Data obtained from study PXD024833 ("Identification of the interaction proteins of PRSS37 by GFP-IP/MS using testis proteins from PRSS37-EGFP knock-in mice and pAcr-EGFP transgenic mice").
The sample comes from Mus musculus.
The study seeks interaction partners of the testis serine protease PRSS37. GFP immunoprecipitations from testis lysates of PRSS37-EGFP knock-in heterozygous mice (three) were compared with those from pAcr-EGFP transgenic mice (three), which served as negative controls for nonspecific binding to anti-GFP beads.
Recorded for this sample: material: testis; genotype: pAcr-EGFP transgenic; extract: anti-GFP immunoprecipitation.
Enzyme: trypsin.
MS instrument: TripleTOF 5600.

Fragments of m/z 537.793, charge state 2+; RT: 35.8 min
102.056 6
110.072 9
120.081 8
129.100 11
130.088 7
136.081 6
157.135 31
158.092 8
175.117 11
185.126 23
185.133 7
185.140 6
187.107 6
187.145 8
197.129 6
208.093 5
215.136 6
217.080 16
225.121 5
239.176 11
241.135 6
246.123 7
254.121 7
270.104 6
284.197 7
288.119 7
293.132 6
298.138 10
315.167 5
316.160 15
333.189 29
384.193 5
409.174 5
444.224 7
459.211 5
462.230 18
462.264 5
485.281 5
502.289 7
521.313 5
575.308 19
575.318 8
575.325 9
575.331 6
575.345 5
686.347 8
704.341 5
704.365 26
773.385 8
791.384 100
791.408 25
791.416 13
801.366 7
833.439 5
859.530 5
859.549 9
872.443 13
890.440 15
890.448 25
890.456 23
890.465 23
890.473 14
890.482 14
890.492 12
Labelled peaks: [(102.056, "imm E"), (157.135, "a2+"), (158.092, "y1-NH3+"), (175.117, "y1+"), (185.126, "b2+"), (187.107, "internal VS"), (217.080, "internal SE"), (284.197, "b3+"), (288.119, "internal EGT"), (316.160, "y3-NH3+"), (333.189, "y3+"), (444.224, "y4-H2O+"), (459.211, "internal SEIE"), (462.230, "y4+"), (575.318, "y5+"), (686.347, "y6-H2O+"), (704.365, "y6+"), (773.385, "y7-H2O+"), (791.384, "y7+"), (872.443, "y8-H2O+"), (890.456, "y8+")]
Leading candidate: ALVSEIEGTR
How sure: 99%
PTMs: none
Molecular formula: C45H79N13O17
Intensity explained: 50%
From protein: Coiled-coil domain-containing protein 39 (Ccdc39, Q9D5Y1)
Location: 418-427
Protein's organism: Mus musculus